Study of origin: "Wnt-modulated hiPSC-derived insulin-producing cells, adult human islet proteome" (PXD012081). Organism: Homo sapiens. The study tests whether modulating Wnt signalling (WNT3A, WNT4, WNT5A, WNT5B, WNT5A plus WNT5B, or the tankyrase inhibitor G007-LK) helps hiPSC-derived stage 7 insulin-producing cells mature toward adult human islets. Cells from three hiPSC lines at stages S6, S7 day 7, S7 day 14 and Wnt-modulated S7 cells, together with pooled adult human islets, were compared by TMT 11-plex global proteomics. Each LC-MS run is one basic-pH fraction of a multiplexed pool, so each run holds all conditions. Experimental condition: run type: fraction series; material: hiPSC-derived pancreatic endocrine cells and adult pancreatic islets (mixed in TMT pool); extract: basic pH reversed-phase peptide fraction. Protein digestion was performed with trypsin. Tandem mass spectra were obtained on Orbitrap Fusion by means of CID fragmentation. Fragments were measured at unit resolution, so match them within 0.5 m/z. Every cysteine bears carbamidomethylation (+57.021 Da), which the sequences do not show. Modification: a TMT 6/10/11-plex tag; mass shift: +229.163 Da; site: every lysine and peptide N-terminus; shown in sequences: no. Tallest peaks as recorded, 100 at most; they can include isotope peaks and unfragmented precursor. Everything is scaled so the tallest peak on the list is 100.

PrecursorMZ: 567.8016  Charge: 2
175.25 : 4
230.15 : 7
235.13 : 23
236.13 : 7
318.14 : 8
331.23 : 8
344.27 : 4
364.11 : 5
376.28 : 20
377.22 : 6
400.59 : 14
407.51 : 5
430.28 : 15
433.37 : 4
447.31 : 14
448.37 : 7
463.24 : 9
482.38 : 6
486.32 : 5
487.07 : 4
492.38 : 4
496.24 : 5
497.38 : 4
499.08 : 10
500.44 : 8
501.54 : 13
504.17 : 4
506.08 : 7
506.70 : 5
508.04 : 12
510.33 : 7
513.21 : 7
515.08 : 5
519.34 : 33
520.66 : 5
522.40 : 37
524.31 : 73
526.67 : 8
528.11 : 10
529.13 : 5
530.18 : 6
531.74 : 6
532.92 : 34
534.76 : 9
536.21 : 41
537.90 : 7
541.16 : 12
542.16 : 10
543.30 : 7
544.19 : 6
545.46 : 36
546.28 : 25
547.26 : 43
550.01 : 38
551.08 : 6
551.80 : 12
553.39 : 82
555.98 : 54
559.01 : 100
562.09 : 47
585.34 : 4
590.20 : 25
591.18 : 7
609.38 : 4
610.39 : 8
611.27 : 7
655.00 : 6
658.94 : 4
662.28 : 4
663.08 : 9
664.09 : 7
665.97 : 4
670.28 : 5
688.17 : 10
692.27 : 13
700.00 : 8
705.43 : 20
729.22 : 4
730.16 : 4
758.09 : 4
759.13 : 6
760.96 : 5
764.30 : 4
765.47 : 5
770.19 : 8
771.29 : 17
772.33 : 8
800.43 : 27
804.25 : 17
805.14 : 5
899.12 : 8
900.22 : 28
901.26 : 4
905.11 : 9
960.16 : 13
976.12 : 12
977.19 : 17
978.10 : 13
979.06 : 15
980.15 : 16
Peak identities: 175.25 = y1, 545.46 = y4, 705.43 = y5, 804.25 = y6, 331.23 = b1, 430.28 = b2, 590.20 = b3, 800.43 = b5, 318.14 = y2-17, 562.09 = a3, 559.01 = p-18(2+), 591.18 = b3 isotope, 805.14 = y6 isotope
Candidate peptides:
1) TVCPLCR | fairly confident
PTMs: only the fixed ones
Calculated monoisotopic mass: 1133.5888 Da
Precursor error: -0.2 ppm
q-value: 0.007
Protein: Peroxisome assembly protein 12 (PEX12, O00623)
Residues: 302-308
Protein's organism: Homo sapiens
Neutral mass: 1133.589 Da
Stretches of unproven order: P4-L5